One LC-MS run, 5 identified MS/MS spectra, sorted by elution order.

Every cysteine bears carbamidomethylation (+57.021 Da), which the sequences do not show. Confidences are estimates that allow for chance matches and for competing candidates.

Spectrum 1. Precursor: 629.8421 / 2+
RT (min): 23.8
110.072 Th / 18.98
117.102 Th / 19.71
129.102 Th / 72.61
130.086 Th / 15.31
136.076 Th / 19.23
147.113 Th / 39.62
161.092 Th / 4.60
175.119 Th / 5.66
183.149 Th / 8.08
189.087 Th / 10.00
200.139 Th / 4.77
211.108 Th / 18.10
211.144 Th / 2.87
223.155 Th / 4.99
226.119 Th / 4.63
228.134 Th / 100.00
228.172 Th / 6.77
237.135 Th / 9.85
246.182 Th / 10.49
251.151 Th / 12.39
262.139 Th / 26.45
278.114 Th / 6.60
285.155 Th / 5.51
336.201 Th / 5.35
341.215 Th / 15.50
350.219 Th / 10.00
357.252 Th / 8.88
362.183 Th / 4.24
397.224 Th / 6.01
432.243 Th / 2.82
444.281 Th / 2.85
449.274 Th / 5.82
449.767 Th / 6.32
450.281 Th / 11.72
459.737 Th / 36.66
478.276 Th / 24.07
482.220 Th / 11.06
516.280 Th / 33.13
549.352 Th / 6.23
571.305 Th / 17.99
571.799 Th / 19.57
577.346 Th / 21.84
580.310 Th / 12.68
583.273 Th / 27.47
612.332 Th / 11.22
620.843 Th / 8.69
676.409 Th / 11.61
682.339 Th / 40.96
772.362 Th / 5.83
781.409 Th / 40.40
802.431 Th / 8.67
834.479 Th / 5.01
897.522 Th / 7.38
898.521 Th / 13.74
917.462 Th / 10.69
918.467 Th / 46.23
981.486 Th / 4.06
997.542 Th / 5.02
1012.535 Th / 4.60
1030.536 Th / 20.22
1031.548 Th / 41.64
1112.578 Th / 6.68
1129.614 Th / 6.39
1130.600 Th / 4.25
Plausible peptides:
* VQLHVVTGYDK: near certain, 99%
Modified residues: none
Formula: C57H91N15O17
Share of listed intensity explained: 79%
Species: Psylliodes chrysocephalus
Measured neutral mass: 1257.670 Da
Ion assignments:
110.072 Th / 18.98 Imm-H
117.102 Th / 19.71 n/a
129.102 Th / 72.61 y1-H2O
130.086 Th / 15.31 y1-NH3
136.076 Th / 19.23 Imm-Y
147.113 Th / 39.62 y1
161.092 Th / 4.60 n/a
175.119 Th / 5.66 n/a
183.149 Th / 8.08 n/a
189.087 Th / 10.00 n/a
200.139 Th / 4.77 a2
211.108 Th / 18.10 b2-NH3
211.144 Th / 2.87 n/a
223.155 Th / 4.99 int(LH-CO)
226.119 Th / 4.63 n/a
228.134 Th / 100.00 b2
228.172 Th / 6.77 n/a
237.135 Th / 9.85 int(HV)
246.182 Th / 10.49 n/a
251.151 Th / 12.39 int(LH)
262.139 Th / 26.45 y2
278.114 Th / 6.60 n/a
285.155 Th / 5.51 n/a
336.201 Th / 5.35 int(HVV)
341.215 Th / 15.50 b3
350.219 Th / 10.00 int(LHV)
357.252 Th / 8.88 n/a
362.183 Th / 4.24 n/a
397.224 Th / 6.01 n/a
432.243 Th / 2.82 n/a
444.281 Th / 2.85 n/a
449.274 Th / 5.82 n/a
449.767 Th / 6.32 n/a
450.281 Th / 11.72 a4
459.737 Th / 36.66 y8++
478.276 Th / 24.07 b4
482.220 Th / 11.06 y4
516.280 Th / 33.13 y9++
549.352 Th / 6.23 a5
571.305 Th / 17.99 y10-H2O++
571.799 Th / 19.57 y10-NH3++
577.346 Th / 21.84 b5
580.310 Th / 12.68 y10++
583.273 Th / 27.47 y5
612.332 Th / 11.22 n/a
620.843 Th / 8.69 p-H2O++
676.409 Th / 11.61 b6
682.339 Th / 40.96 y6
772.362 Th / 5.83 n/a
781.409 Th / 40.40 y7
802.431 Th / 8.67 n/a
834.479 Th / 5.01 b8
897.522 Th / 7.38 n/a
898.521 Th / 13.74 n/a
917.462 Th / 10.69 n/a
918.467 Th / 46.23 y8
981.486 Th / 4.06 n/a
997.542 Th / 5.02 b9
1012.535 Th / 4.60 n/a
1030.536 Th / 20.22 n/a
1031.548 Th / 41.64 y9
1112.578 Th / 6.68 b10
1129.614 Th / 6.39 n/a
1130.600 Th / 4.25 n/a

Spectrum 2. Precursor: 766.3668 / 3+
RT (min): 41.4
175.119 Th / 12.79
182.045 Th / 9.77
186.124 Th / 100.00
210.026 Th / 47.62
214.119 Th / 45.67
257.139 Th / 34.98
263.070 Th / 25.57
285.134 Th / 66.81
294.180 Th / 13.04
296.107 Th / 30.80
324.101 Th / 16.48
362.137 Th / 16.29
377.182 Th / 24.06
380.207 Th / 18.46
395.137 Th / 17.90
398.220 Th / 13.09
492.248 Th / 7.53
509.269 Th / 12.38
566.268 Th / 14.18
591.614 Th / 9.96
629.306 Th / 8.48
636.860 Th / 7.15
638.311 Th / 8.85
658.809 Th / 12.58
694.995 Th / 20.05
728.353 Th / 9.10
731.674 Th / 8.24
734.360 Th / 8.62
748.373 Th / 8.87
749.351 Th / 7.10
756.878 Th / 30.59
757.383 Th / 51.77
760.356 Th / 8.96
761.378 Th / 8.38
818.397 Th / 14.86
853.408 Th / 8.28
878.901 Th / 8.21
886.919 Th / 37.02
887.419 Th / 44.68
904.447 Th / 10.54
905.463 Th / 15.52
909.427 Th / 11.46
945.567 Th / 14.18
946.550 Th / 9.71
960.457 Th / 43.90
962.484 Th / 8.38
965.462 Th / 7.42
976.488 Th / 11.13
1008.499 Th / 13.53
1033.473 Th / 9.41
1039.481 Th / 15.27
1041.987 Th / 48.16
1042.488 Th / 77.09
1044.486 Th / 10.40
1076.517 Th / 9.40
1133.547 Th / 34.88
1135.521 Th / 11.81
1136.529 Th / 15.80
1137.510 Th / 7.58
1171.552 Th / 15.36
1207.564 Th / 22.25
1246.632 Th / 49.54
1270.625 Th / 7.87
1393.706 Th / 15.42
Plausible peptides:
* NVYFHDRPIDWSQETNFK selected as M+1: near certain, 99%
Modified residues: none
Formula: C105H146N28O31
Share of listed intensity explained: 42%
Species: Psylliodes chrysocephalus
Measured neutral mass: 2296.079 Da (M+1 peak)
Ion assignments:
175.119 Th / 12.79 n/a
182.045 Th / 9.77 n/a
186.124 Th / 100.00 a2
210.026 Th / 47.62 n/a
214.119 Th / 45.67 b2
257.139 Th / 34.98 n/a
263.070 Th / 25.57 n/a
285.134 Th / 66.81 n/a
294.180 Th / 13.04 y2
296.107 Th / 30.80 n/a
324.101 Th / 16.48 n/a
362.137 Th / 16.29 n/a
377.182 Th / 24.06 b3
380.207 Th / 18.46 n/a
395.137 Th / 17.90 n/a
398.220 Th / 13.09 n/a
492.248 Th / 7.53 y4-NH3
509.269 Th / 12.38 y4
566.268 Th / 14.18 n/a
591.614 Th / 9.96 n/a
629.306 Th / 8.48 b10++
636.860 Th / 7.15 n/a
638.311 Th / 8.85 y5
658.809 Th / 12.58 n/a
694.995 Th / 20.05 y16+++
728.353 Th / 9.10 n/a
731.674 Th / 8.24 n/a
734.360 Th / 8.62 n/a
748.373 Th / 8.87 y6-H2O
749.351 Th / 7.10 y6-NH3
756.878 Th / 30.59 n/a
757.383 Th / 51.77 n/a
760.356 Th / 8.96 p-NH3+++
761.378 Th / 8.38 n/a
818.397 Th / 14.86 y13++
853.408 Th / 8.28 y7
878.901 Th / 8.21 n/a
886.919 Th / 37.02 y14++
887.419 Th / 44.68 y14++ iso1
904.447 Th / 10.54 n/a
905.463 Th / 15.52 n/a
909.427 Th / 11.46 n/a
945.567 Th / 14.18 n/a
946.550 Th / 9.71 n/a
960.457 Th / 43.90 y15++
962.484 Th / 8.38 n/a
965.462 Th / 7.42 n/a
976.488 Th / 11.13 n/a
1008.499 Th / 13.53 n/a
1033.473 Th / 9.41 y16-NH3++
1039.481 Th / 15.27 y8
1041.987 Th / 48.16 y16++
1042.488 Th / 77.09 y16++ iso1
1044.486 Th / 10.40 n/a
1076.517 Th / 9.40 n/a
1133.547 Th / 34.88 n/a
1135.521 Th / 11.81 n/a
1136.529 Th / 15.80 n/a
1137.510 Th / 7.58 n/a
1171.552 Th / 15.36 n/a
1207.564 Th / 22.25 n/a
1246.632 Th / 49.54 n/a
1270.625 Th / 7.87 n/a
1393.706 Th / 15.42 n/a

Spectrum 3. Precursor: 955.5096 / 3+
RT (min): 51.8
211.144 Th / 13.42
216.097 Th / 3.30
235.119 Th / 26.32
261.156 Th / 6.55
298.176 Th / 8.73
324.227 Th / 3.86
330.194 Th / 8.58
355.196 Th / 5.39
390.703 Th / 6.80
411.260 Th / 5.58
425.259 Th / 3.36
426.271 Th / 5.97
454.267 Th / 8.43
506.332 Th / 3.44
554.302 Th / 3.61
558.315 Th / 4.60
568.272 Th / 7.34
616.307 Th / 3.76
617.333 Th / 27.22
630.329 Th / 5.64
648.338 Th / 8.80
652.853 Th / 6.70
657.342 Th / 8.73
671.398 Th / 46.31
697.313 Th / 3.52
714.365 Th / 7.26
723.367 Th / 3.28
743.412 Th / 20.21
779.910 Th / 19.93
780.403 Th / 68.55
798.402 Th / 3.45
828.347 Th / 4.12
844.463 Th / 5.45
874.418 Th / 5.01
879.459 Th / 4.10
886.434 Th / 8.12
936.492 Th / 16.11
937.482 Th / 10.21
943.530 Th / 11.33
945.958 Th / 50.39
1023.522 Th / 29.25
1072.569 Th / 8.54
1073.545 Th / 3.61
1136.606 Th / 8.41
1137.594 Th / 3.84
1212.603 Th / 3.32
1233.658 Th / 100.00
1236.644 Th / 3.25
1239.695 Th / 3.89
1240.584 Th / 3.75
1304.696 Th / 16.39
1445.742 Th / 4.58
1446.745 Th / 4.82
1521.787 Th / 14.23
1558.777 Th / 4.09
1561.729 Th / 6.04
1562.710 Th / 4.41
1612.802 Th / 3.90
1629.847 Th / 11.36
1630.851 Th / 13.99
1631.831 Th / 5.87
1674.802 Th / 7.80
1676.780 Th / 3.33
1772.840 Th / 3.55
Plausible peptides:
* KMQELITVEGTTNLAPISGVPEEHIR selected as M+2: near certain, 99%
Modified residues: none
Formula: C124H208N34O41S
Share of listed intensity explained: 61%
Species: Psylliodes chrysocephalus
Measured neutral mass: 2863.507 Da (M+2 peak)
Ion assignments:
211.144 Th / 13.42 int(PI)
216.097 Th / 3.30 int(TN)
235.119 Th / 26.32 n/a
261.156 Th / 6.55 n/a
298.176 Th / 8.73 int(PIS)
324.227 Th / 3.86 n/a
330.194 Th / 8.58 n/a
355.196 Th / 5.39 int(PISG)
390.703 Th / 6.80 y6++
411.260 Th / 5.58 n/a
425.259 Th / 3.36 y3
426.271 Th / 5.97 n/a
454.267 Th / 8.43 int(PISGV)
506.332 Th / 3.44 n/a
554.302 Th / 3.61 y4
558.315 Th / 4.60 n/a
568.272 Th / 7.34 n/a
616.307 Th / 3.76 n/a
617.333 Th / 27.22 y11++
630.329 Th / 5.64 b5
648.338 Th / 8.80 n/a
652.853 Th / 6.70 y12++
657.342 Th / 8.73 b12-H2O++
671.398 Th / 46.31 n/a
697.313 Th / 3.52 n/a
714.365 Th / 7.26 b13-H2O++
723.367 Th / 3.28 b13++
743.412 Th / 20.21 b6
779.910 Th / 19.93 b14++
780.403 Th / 68.55 y6
798.402 Th / 3.45 n/a
828.347 Th / 4.12 n/a
844.463 Th / 5.45 b7
874.418 Th / 5.01 n/a
879.459 Th / 4.10 y7
886.434 Th / 8.12 n/a
936.492 Th / 16.11 y8
937.482 Th / 10.21 n/a
943.530 Th / 11.33 b8
945.958 Th / 50.39 n/a
1023.522 Th / 29.25 y9
1072.569 Th / 8.54 b9
1073.545 Th / 3.61 n/a
1136.606 Th / 8.41 y10
1137.594 Th / 3.84 n/a
1212.603 Th / 3.32 n/a
1233.658 Th / 100.00 y11
1236.644 Th / 3.25 n/a
1239.695 Th / 3.89 n/a
1240.584 Th / 3.75 n/a
1304.696 Th / 16.39 y12
1445.742 Th / 4.58 b13
1446.745 Th / 4.82 b13 iso1
1521.787 Th / 14.23 n/a
1558.777 Th / 4.09 n/a
1561.729 Th / 6.04 n/a
1562.710 Th / 4.41 n/a
1612.802 Th / 3.90 n/a
1629.847 Th / 11.36 b15
1630.851 Th / 13.99 b15 iso1
1631.831 Th / 5.87 n/a
1674.802 Th / 7.80 n/a
1676.780 Th / 3.33 n/a
1772.840 Th / 3.55 n/a

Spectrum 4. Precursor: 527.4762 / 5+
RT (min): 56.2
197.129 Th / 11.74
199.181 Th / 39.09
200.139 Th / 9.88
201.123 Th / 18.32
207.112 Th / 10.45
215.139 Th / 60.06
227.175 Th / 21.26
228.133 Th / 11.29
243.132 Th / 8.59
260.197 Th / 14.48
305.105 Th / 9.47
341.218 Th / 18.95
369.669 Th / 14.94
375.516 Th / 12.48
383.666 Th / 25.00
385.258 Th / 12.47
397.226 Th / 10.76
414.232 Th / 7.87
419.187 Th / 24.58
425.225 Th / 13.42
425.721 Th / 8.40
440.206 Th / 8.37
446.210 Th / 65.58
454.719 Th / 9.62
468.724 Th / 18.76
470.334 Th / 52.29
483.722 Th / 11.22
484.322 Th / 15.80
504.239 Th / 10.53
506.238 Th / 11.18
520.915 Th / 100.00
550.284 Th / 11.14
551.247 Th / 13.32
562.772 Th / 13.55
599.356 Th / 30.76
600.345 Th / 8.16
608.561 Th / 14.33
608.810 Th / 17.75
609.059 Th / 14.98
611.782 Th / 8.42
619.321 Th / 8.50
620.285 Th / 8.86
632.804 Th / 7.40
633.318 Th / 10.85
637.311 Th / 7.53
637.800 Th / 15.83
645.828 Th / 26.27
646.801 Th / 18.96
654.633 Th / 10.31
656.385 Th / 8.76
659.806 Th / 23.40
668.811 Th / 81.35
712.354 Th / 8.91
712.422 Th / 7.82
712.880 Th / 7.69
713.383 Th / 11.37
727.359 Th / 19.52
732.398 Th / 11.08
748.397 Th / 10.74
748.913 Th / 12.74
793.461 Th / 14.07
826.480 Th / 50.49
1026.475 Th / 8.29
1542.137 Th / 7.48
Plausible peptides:
* TVAYHEAGHAVAGWFLQHADPLLK selected as M+2: very likely, 90%
Modified residues: none
Formula: C123H179N33O32
Share of listed intensity explained: 14%
Species: Psylliodes chrysocephalus
Measured neutral mass: 2632.345 Da (M+2 peak)
Ion assignments:
197.129 Th / 11.74 n/a
199.181 Th / 39.09 n/a
200.139 Th / 9.88 n/a
201.123 Th / 18.32 b2
207.112 Th / 10.45 n/a
215.139 Th / 60.06 n/a
227.175 Th / 21.26 n/a
228.133 Th / 11.29 n/a
243.132 Th / 8.59 n/a
260.197 Th / 14.48 y2
305.105 Th / 9.47 n/a
341.218 Th / 18.95 n/a
369.669 Th / 14.94 n/a
375.516 Th / 12.48 n/a
383.666 Th / 25.00 n/a
385.258 Th / 12.47 n/a
397.226 Th / 10.76 y7++
414.232 Th / 7.87 n/a
419.187 Th / 24.58 n/a
425.225 Th / 13.42 n/a
425.721 Th / 8.40 n/a
440.206 Th / 8.37 n/a
446.210 Th / 65.58 n/a
454.719 Th / 9.62 n/a
468.724 Th / 18.76 n/a
470.334 Th / 52.29 y4
483.722 Th / 11.22 b9++
484.322 Th / 15.80 n/a
504.239 Th / 10.53 n/a
506.238 Th / 11.18 n/a
520.915 Th / 100.00 n/a
550.284 Th / 11.14 n/a
551.247 Th / 13.32 n/a
562.772 Th / 13.55 n/a
599.356 Th / 30.76 n/a
600.345 Th / 8.16 n/a
608.561 Th / 14.33 n/a
608.810 Th / 17.75 n/a
609.059 Th / 14.98 n/a
611.782 Th / 8.42 n/a
619.321 Th / 8.50 n/a
620.285 Th / 8.86 n/a
632.804 Th / 7.40 b13++
633.318 Th / 10.85 n/a
637.311 Th / 7.53 n/a
637.800 Th / 15.83 n/a
645.828 Th / 26.27 n/a
646.801 Th / 18.96 n/a
654.633 Th / 10.31 n/a
656.385 Th / 8.76 y6
659.806 Th / 23.40 n/a
668.811 Th / 81.35 n/a
712.354 Th / 8.91 n/a
712.422 Th / 7.82 n/a
712.880 Th / 7.69 y12++
713.383 Th / 11.37 y12++ iso1
727.359 Th / 19.52 n/a
732.398 Th / 11.08 n/a
748.397 Th / 10.74 y13++
748.913 Th / 12.74 n/a
793.461 Th / 14.07 y7
826.480 Th / 50.49 n/a
1026.475 Th / 8.29 n/a
1542.137 Th / 7.48 n/a

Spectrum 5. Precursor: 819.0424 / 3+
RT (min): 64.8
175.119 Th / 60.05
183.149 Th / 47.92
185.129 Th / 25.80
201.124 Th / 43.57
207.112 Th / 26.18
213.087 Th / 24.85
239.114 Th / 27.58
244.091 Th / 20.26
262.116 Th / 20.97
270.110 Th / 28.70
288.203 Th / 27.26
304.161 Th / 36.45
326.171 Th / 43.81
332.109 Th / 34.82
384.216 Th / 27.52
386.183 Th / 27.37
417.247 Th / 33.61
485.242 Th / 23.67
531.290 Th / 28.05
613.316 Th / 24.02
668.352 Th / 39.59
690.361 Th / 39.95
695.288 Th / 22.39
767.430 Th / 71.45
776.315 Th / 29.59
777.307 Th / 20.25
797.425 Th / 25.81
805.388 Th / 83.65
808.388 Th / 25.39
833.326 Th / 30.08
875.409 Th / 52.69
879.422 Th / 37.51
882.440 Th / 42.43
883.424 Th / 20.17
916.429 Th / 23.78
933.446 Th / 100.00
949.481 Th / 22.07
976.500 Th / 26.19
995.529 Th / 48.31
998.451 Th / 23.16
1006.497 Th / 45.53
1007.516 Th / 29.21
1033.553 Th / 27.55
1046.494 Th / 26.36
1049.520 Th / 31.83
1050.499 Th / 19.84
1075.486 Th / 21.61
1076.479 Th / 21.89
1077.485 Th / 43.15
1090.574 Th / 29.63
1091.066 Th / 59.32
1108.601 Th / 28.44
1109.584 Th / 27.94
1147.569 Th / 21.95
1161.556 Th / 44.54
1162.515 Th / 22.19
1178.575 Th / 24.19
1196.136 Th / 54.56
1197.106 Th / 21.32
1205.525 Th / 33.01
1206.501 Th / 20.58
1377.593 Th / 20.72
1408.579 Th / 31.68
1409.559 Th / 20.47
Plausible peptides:
* THFVQFDMASEDIQDCLLER selected as M+1: near certain, 99%
Modified residues: only the fixed ones
Formula: C105H160N28O36S2
Share of listed intensity explained: 31%
Species: Psylliodes chrysocephalus
Measured neutral mass: 2454.105 Da (M+1 peak)
Ion assignments:
175.119 Th / 60.05 y1
183.149 Th / 47.92 n/a
185.129 Th / 25.80 n/a
201.124 Th / 43.57 n/a
207.112 Th / 26.18 n/a
213.087 Th / 24.85 n/a
239.114 Th / 27.58 b2
244.091 Th / 20.26 n/a
262.116 Th / 20.97 n/a
270.110 Th / 28.70 n/a
288.203 Th / 27.26 n/a
304.161 Th / 36.45 y2
326.171 Th / 43.81 n/a
332.109 Th / 34.82 int(SED)
384.216 Th / 27.52 n/a
386.183 Th / 27.37 b3
417.247 Th / 33.61 y3
485.242 Th / 23.67 n/a
531.290 Th / 28.05 n/a
613.316 Th / 24.02 b5
668.352 Th / 39.59 n/a
690.361 Th / 39.95 y5
695.288 Th / 22.39 n/a
767.430 Th / 71.45 n/a
776.315 Th / 29.59 n/a
777.307 Th / 20.25 n/a
797.425 Th / 25.81 n/a
805.388 Th / 83.65 y6
808.388 Th / 25.39 n/a
833.326 Th / 30.08 n/a
875.409 Th / 52.69 b7
879.422 Th / 37.51 n/a
882.440 Th / 42.43 n/a
883.424 Th / 20.17 n/a
916.429 Th / 23.78 y7-NH3
933.446 Th / 100.00 y7
949.481 Th / 22.07 n/a
976.500 Th / 26.19 n/a
995.529 Th / 48.31 n/a
998.451 Th / 23.16 n/a
1006.497 Th / 45.53 n/a
1007.516 Th / 29.21 n/a
1033.553 Th / 27.55 n/a
1046.494 Th / 26.36 n/a
1049.520 Th / 31.83 n/a
1050.499 Th / 19.84 n/a
1075.486 Th / 21.61 n/a
1076.479 Th / 21.89 n/a
1077.485 Th / 43.15 b9
1090.574 Th / 29.63 n/a
1091.066 Th / 59.32 n/a
1108.601 Th / 28.44 n/a
1109.584 Th / 27.94 n/a
1147.569 Th / 21.95 n/a
1161.556 Th / 44.54 y9
1162.515 Th / 22.19 n/a
1178.575 Th / 24.19 n/a
1196.136 Th / 54.56 n/a
1197.106 Th / 21.32 n/a
1205.525 Th / 33.01 n/a
1206.501 Th / 20.58 n/a
1377.593 Th / 20.72 n/a
1408.579 Th / 31.68 b12
1409.559 Th / 20.47 n/a

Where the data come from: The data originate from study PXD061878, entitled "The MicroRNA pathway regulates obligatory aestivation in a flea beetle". Material from Psylliodes chrysocephalus was analysed. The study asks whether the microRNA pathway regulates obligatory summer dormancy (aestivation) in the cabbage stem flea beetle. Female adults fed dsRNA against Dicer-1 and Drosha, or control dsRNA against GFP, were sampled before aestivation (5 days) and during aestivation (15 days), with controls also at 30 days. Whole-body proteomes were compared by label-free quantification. Proteins were subjected to digestion with trypsin. MS/MS on Q Exactive, fragmentation by HCD.